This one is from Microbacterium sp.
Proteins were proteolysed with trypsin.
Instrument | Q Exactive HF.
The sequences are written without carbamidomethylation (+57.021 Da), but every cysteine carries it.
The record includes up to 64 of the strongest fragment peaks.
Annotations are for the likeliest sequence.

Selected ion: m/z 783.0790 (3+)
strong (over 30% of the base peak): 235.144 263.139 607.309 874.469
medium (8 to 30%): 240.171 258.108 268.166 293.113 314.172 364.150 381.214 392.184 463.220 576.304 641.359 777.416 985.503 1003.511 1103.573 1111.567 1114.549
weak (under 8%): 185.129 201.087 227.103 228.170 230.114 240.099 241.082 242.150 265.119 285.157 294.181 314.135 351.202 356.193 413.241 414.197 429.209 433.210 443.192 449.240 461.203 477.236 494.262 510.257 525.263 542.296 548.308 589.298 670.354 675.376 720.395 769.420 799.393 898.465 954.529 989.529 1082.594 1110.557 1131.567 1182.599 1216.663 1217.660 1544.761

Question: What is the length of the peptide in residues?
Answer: It contains 21 residues.

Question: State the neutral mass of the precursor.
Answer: Take the m/z, subtract 1.00728, multiply what remains by 3, and you get 2346.215 Da.

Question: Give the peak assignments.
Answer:
- y2 +FK, 294.181
- y3 +S, 381.214
- y4 +E, 510.257
- y5 +P, 607.309
- y6 +I, 720.395
- y7 +G, 777.416
- y8 +P, 874.469
- y9 +E, 1003.511
- y10 +Q, 1131.567
- y14, 1544.761
- b2 +VY, 263.139
- b3 +E, 392.184
- b4 +A, 463.220
- b5 +I, 576.304
- b6 +V, 675.376
- b9 +KGE, 989.529
- b10 +N, 1103.573
- b11 +I, 1216.663
- y5-H2O, 589.298
- y9-H2O, 985.503
- y10-NH3, 1114.549
- a2, 235.144
- a5, 548.308
- internal AI, 185.129
- internal EA, 201.087
- internal EP, 227.103
- internal VK, 228.170
- internal QE-CO, 230.114
- internal QE-H2O, 240.099
- internal IQ, 242.150
- internal QE, 258.108
- internal YE-CO, 265.119
- internal PGI, 268.166
- internal YE, 293.113
- internal PES, 314.135
- internal EAI, 314.172
- internal NIQ, 356.193
- internal YEA, 364.150
- internal EAIV, 413.241
- internal GENI, 414.197
- internal KGEN, 429.209
- internal PESF, 461.203
- internal YEAI, 477.236
- internal PGIPE, 494.262
- b11 iso1, 1217.660

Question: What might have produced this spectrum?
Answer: {"VYEAIVKGENIQEPGIPESFK": 0.99}

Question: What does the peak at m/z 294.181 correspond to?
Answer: You are looking at y2 at m/z 294.181, which corresponds to the last 2 residues (FK), charge 1+.

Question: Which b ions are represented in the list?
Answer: b2, b3, b4, b5, b6, b9, b10 and b11.

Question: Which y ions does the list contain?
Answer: y2, y3, y4, y5, y6, y7, y8, y9, y10 and y14.

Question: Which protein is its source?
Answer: DNA-directed RNA polymerase subunit beta (rpoB, A0A2T7WJE0, Microbacterium testaceum), residues 1090 to 1110 (not unique: other genes encoding it, 2).